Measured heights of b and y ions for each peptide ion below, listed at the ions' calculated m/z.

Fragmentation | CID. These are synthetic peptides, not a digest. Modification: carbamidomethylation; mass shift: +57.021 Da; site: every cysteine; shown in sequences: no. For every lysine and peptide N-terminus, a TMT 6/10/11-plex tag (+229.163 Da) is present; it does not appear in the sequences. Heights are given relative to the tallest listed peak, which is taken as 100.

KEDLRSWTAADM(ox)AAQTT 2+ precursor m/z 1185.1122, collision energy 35
```
picco 587.428: 3 "b1"
picco 638.281: 2 "y6"
picco 716.471: 4 "b2"
picco 737.925: 2 "b8(2+)"
picco 773.443: 2 "b9(2+)"
picco 808.962: 6 "b10(2+)"
picco 824.345: 1 "y8"
picco 831.498: 73 "b3"
picco 866.475: 100 "b11(2+)"
picco 939.993: 4 "b12(2+)"
picco 944.582: 4 "b4"
picco 975.511: 5 "b13(2+)"
picco 996.430: 1 "y10"
picco 1011.030: 12 "b14(2+)"
picco 1075.059: 22 "b15(2+)"
picco 1100.683: 6 "b5"
picco 1125.583: 11 "b16(2+)"
picco 1373.794: 2 "b7"
picco 1474.842: 26 "b8"
picco 1538.727: 25 "y14"
picco 1545.879: 3 "b9"
picco 1616.916: 3 "b10"
picco 1653.754: 2 "y15"
picco 1731.943: 13 "b11"
```

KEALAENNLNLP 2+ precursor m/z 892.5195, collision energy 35
```
picco 550.839: 2 "b6(2+)"
picco 587.428: 2 "b1"
picco 607.861: 2 "b7(2+)"
picco 664.882: 12 "b8(2+)"
picco 716.471: 2 "b2"
picco 721.424: 14 "b9(2+)"
picco 778.446: 90 "b10(2+)"
picco 787.508: 2 "b3"
picco 813.410: 2 "y7"
picco 834.988: 100 "b11(2+)"
picco 900.592: 2 "b4"
picco 971.629: 3 "b5"
picco 1100.672: 3 "b6"
picco 1214.714: 1 "b7"
picco 1441.842: 2 "b9"
```

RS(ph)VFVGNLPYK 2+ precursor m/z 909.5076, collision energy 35
```
picco 376.276: 35 "y1"
picco 386.271: 10 "b1"
picco 432.263: 1 "y5(2+)"
picco 478.252: 1 "b6(2+)"
picco 539.339: 4 "y2"
picco 553.270: 1 "b2"
picco 591.815: 8 "b8(2+)"
picco 636.392: 100 "y3"
picco 640.342: 1 "b9(2+)"
picco 716.876: 5 "y10(2+)"
picco 721.873: 35 "b10(2+)"
picco 749.476: 30 "y4"
picco 799.406: 19 "b4"
picco 863.519: 31 "y5"
picco 898.475: 16 "b5"
picco 920.540: 48 "y6"
picco 955.496: 8 "b6"
picco 1019.609: 29 "y7"
picco 1069.539: 12 "b7"
picco 1166.677: 32 "y8"
picco 1182.623: 37 "b8"
picco 1265.745: 21 "y9"
picco 1279.676: 3 "b9"
picco 1432.744: 8 "y10"
picco 1442.740: 14 "b10"
```

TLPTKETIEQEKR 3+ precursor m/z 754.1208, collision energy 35
```
picco 266.692: 9 "y2(2+)"
picco 331.218: 15 "b1"
picco 395.243: 16 "y4(2+)"
picco 444.302: 19 "b2"
picco 459.764: 3 "y5(2+)"
picco 500.334: 5 "b5(2+)"
picco 516.306: 3 "y6(2+)"
picco 532.377: 25 "y2"
picco 564.855: 13 "b6(2+)"
picco 566.830: 18 "y7(2+)"
picco 615.379: 14 "b7(2+)"
picco 631.351: 4 "y8(2+)"
picco 642.402: 2 "b4"
picco 661.419: 3 "y3"
picco 671.921: 10 "b8(2+)"
picco 736.442: 23 "b9(2+)"
picco 789.478: 10 "y4"
picco 800.472: 10 "b10(2+)"
picco 809.980: 7 "y9(2+)"
picco 860.504: 6 "y10(2+)"
picco 864.993: 29 "b11(2+)"
picco 909.030: 100 "y11(2+)"
picco 918.521: 7 "y5"
picco 965.572: 40 "y12(2+)"
picco 999.660: 1 "b5"
picco 1031.605: 12 "y6"
picco 1043.622: 52 "b12(2+)"
picco 1128.703: 10 "b6"
picco 1132.652: 9 "y7"
picco 1261.695: 2 "y8"
picco 1342.835: 1 "b8"
picco 1471.877: 7 "b9"
picco 1728.978: 4 "b11"
picco 1930.137: 1 "y12"
```

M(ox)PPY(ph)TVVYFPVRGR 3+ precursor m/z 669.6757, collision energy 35
```
picco 232.140: 1 "y2"
picco 292.685: 14 "y5(2+)"
picco 366.219: 18 "y6(2+)"
picco 377.206: 18 "b1"
picco 388.242: 1 "y3"
picco 447.751: 17 "y7(2+)"
picco 497.285: 12 "y8(2+)"
picco 546.819: 3 "y9(2+)"
picco 571.311: 1 "b3"
picco 584.363: 10 "y5"
picco 597.343: 1 "y10(2+)"
picco 731.431: 4 "y6"
picco 767.384: 23 "y12(2+)"
picco 814.341: 1 "b4"
picco 815.911: 100 "y13(2+)"
picco 888.443: 4 "b12(2+)"
picco 894.494: 7 "y7"
picco 916.954: 2 "b13(2+)"
picco 993.563: 1 "y8"
picco 1014.457: 4 "b6"
picco 1113.525: 6 "b7"
picco 1276.589: 2 "b8"
picco 1423.657: 2 "b9"
```

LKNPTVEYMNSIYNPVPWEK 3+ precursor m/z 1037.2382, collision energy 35
```
picco 376.276: 10 "y1"
picco 394.729: 4 "y4(2+)"
picco 456.308: 1 "b4(2+)"
picco 492.789: 2 "y6(2+)"
picco 505.318: 5 "y2"
picco 506.831: 2 "b5(2+)"
picco 549.811: 2 "y7(2+)"
picco 556.366: 5 "b6(2+)"
picco 620.887: 14 "b7(2+)"
picco 631.343: 2 "y8(2+)"
picco 687.885: 2 "y9(2+)"
picco 691.398: 3 "y3"
picco 700.512: 3 "b2"
picco 702.419: 19 "b8(2+)"
picco 731.401: 2 "y10(2+)"
picco 767.939: 18 "b9(2+)"
picco 788.450: 100 "y4"
picco 814.555: 5 "b3"
picco 824.960: 27 "b10(2+)"
picco 853.942: 4 "y12(2+)"
picco 868.476: 50 "b11(2+)"
picco 887.519: 10 "y5"
picco 911.608: 13 "b4"
picco 925.018: 51 "b12(2+)"
picco 935.474: 4 "y13(2+)"
picco 984.572: 72 "y6"
picco 999.995: 7 "y14(2+)"
picco 1006.550: 91 "b13(2+)"
picco 1012.656: 4 "b5"
picco 1049.529: 4 "y15(2+)"
picco 1063.571: 96 "b14(2+)"
picco 1098.615: 23 "y7"
picco 1100.053: 20 "y16(2+)"
picco 1111.724: 8 "b6"
picco 1148.580: 5 "y17(2+)"
picco 1161.632: 66 "b16(2+)"
picco 1210.158: 8 "b17(2+)"
picco 1240.767: 5 "b7"
picco 1261.678: 29 "y8"
picco 1303.198: 1 "b18(2+)"
picco 1367.719: 3 "b19(2+)"
picco 1374.762: 3 "y9"
picco 1384.230: 1 "y19(2+)"
picco 1403.830: 3 "b8"
picco 1461.794: 2 "y10"
picco 1534.870: 2 "b9"
picco 1575.837: 2 "y11"
picco 1648.913: 2 "b10"
picco 1849.029: 2 "b12"
```

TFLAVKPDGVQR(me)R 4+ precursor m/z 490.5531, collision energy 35
```
picco 175.119: 5 "y1"
picco 286.685: 3 "y4(2+)"
picco 315.196: 100 "y5(2+)"
picco 331.218: 3 "b1"
picco 345.236: 1 "y2"
picco 372.709: 4 "y6(2+)"
picco 400.245: 2 "y8(3+)"
picco 421.236: 9 "y7(2+)"
picco 433.268: 3 "y9(3+)"
picco 456.947: 6 "y10(3+)"
picco 473.294: 13 "y3"
picco 478.286: 10 "b2"
picco 543.665: 5 "y12(3+)"
picco 559.871: 32 "b6(2+)"
picco 591.370: 10 "b3"
picco 595.698: 17 "b12(3+)"
picco 599.865: 2 "y8(2+)"
picco 608.397: 2 "b7(2+)"
picco 629.384: 2 "y5"
picco 649.399: 2 "y9(2+)"
picco 662.407: 11 "b4"
picco 665.910: 75 "b8(2+)"
picco 684.917: 2 "y10(2+)"
picco 694.421: 2 "b9(2+)"
picco 741.459: 2 "y11(2+)"
picco 744.411: 3 "y6"
picco 761.476: 3 "b5"
picco 807.985: 1 "b11(2+)"
picco 814.994: 2 "y12(2+)"
picco 841.464: 2 "y7"
```

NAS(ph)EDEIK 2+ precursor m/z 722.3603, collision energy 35
```
picco 344.213: 25 "b1"
picco 367.218: 6 "y4(2+)"
picco 376.276: 100 "y1"
picco 415.250: 13 "b2"
picco 431.740: 8 "y5(2+)"
picco 489.360: 47 "y2"
picco 515.239: 10 "y6(2+)"
picco 550.757: 9 "y7(2+)"
picco 582.249: 12 "b3"
picco 618.402: 92 "y3"
picco 711.291: 20 "b4"
picco 733.429: 21 "y4"
picco 826.318: 32 "b5"
picco 862.472: 55 "y5"
picco 955.361: 16 "b6"
picco 1029.470: 15 "y6"
picco 1068.445: 34 "b7"
picco 1100.507: 11 "y7"
```

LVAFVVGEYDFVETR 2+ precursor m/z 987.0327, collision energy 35
```
picco 343.254: 26 "b1"
picco 405.209: 2 "y3"
picco 442.323: 26 "b2"
picco 465.222: 2 "y7(2+)"
picco 504.278: 9 "y4"
picco 513.360: 37 "b3"
picco 529.743: 12 "y8(2+)"
picco 558.254: 19 "y9(2+)"
picco 607.788: 19 "y10(2+)"
picco 651.346: 63 "y5"
picco 657.322: 7 "y11(2+)"
picco 660.428: 58 "b4"
picco 730.856: 12 "y12(2+)"
picco 759.497: 70 "b5"
picco 766.373: 23 "y6"
picco 815.909: 21 "y14(2+)"
picco 858.565: 63 "b6"
picco 915.586: 49 "b7"
picco 929.436: 100 "y7"
picco 1044.629: 37 "b8"
picco 1058.479: 19 "y8"
picco 1115.500: 74 "y9"
picco 1207.692: 28 "b9"
picco 1214.569: 67 "y10"
picco 1313.637: 37 "y11"
picco 1322.719: 47 "b10"
picco 1460.706: 28 "y12"
picco 1469.788: 9 "b11"
picco 1531.743: 44 "y13"
picco 1568.856: 12 "b12"
picco 1630.811: 37 "y14"
picco 1697.899: 12 "b13"
picco 1798.946: 9 "b14"
```

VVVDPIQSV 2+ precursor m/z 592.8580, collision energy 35
```
picco 205.118: 26 "y2"
picco 329.239: 3 "b1"
picco 333.177: 35 "y3"
picco 428.307: 3 "b2"
picco 527.375: 26 "b3"
picco 543.314: 53 "y5"
picco 642.402: 47 "b4"
picco 658.341: 18 "y6"
picco 739.455: 9 "b5"
picco 852.539: 100 "b6"
picco 856.477: 6 "y8"
picco 980.598: 79 "b7"
```

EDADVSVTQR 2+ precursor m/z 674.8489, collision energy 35
```
picco 303.178: 2 "y2"
picco 359.213: 10 "b1"
picco 402.714: 2 "y7(2+)"
picco 404.225: 4 "y3"
picco 474.240: 51 "b2"
picco 503.294: 5 "y4"
picco 545.277: 6 "b3"
picco 590.326: 7 "y5"
picco 660.304: 100 "b4"
picco 689.394: 79 "y6"
picco 759.372: 14 "b5"
picco 804.421: 8 "y7"
picco 846.404: 11 "b6"
picco 875.458: 49 "y8"
picco 945.473: 17 "b7"
picco 990.485: 14 "y9"
picco 1046.520: 9 "b8"
picco 1174.579: 9 "b9"
```

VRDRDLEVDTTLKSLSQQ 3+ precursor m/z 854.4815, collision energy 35
```
picco 300.687: 1 "b3(2+)"
picco 329.239: 1 "b1"
picco 362.167: 1 "y3"
picco 378.738: 10 "b4(2+)"
picco 436.251: 12 "b5(2+)"
picco 485.340: 3 "b2"
picco 492.793: 2 "b6(2+)"
picco 557.314: 13 "b7(2+)"
picco 600.367: 15 "b3"
picco 606.849: 7 "b8(2+)"
picco 617.864: 5 "y9(2+)"
picco 664.362: 100 "b9(2+)"
picco 675.377: 2 "y10(2+)"
picco 714.886: 3 "b10(2+)"
picco 724.912: 10 "y11(2+)"
picco 756.468: 10 "b4"
picco 765.410: 2 "b11(2+)"
picco 789.433: 1 "y12(2+)"
picco 821.952: 26 "b12(2+)"
picco 845.975: 7 "y13(2+)"
picco 871.495: 1 "b5"
picco 919.541: 5 "y6"
picco 981.539: 26 "y15(2+)"
picco 1000.581: 3 "b13(2+)"
picco 1032.625: 5 "y7"
picco 1039.052: 7 "y16(2+)"
picco 1044.097: 4 "b14(2+)"
picco 1100.639: 2 "b15(2+)"
picco 1117.103: 2 "y17(2+)"
picco 1133.673: 3 "y8"
picco 1144.155: 2 "b16(2+)"
picco 1208.184: 4 "b17(2+)"
picco 1234.720: 43 "y9"
picco 1327.717: 2 "b9"
picco 1349.747: 3 "y10"
picco 1448.816: 4 "y11"
picco 1690.943: 8 "y13"
picco 1805.969: 1 "y14"
```

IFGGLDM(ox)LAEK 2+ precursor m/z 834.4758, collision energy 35
```
picco 343.254: 100 "b1"
picco 376.276: 88 "y1"
picco 490.323: 73 "b2"
picco 505.318: 58 "y2"
picco 547.344: 33 "b3"
picco 561.307: 4 "y8(2+)"
picco 576.355: 54 "y3"
picco 604.366: 29 "b4"
picco 663.352: 15 "y10(2+)"
picco 689.440: 42 "y4"
picco 717.450: 67 "b5"
picco 951.502: 31 "y6"
picco 979.512: 15 "b7"
picco 1064.586: 10 "y7"
picco 1092.596: 27 "b8"
picco 1121.607: 21 "y8"
picco 1163.633: 27 "b9"
picco 1178.629: 50 "y9"
picco 1292.676: 52 "b10"
picco 1325.697: 90 "y10"
```